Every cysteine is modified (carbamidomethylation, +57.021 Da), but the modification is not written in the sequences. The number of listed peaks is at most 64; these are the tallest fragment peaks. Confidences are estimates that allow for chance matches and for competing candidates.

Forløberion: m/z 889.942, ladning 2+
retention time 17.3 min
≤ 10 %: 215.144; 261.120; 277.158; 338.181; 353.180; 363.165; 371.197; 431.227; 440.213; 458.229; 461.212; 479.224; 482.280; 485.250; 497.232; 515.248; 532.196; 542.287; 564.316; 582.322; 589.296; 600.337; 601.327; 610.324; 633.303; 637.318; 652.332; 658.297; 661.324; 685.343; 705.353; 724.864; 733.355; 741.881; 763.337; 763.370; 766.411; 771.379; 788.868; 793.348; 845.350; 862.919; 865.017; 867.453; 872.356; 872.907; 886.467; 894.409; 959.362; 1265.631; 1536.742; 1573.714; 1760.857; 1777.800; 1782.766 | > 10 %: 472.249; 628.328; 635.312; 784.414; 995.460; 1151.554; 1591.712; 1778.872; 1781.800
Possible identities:
1. ELAGSGIGVTMQYPEAR | 99%
Modifications: none | Formula: C76H123N21O26S | Monoisotopic mass: 1777.8669 Da | Explained intensity: 67% | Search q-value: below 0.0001 | Species: Akkermansia muciniphila | Order taken from the database: E1-L2, P14-R17
Explained peaks:
y4 472.249
y5 635.312
y6 763.370
y7 894.409
y8 995.460
y10 1151.554
y12^2+ 661.324
y14^2+ 733.355
y15 1536.742
b4 371.197
b5 458.229
b6 515.248
b7 628.328
b8 685.343
b9 784.414
y12-H2O^2+ 652.332
b4-H2O 353.180
b5-H2O 440.213
b6-H2O 497.232
b7-H2O 610.324
b9-H2O 766.411
b10-H2O 867.453
a7 600.337
precursor 1778.872

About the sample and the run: The sample was sourced from Akkermansia muciniphila ATCC BAA-835. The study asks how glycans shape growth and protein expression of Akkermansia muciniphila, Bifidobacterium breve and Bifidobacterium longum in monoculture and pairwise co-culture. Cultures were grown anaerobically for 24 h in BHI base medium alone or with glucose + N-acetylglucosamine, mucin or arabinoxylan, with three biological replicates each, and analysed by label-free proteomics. Experimental condition: strain: ATCC BAA-835; treatment: monoculture; medium: BHI base medium; material: cell pellet; time: 24 h. Proteolytic enzyme: trypsin. The spectra were recorded on timsTOF Pro.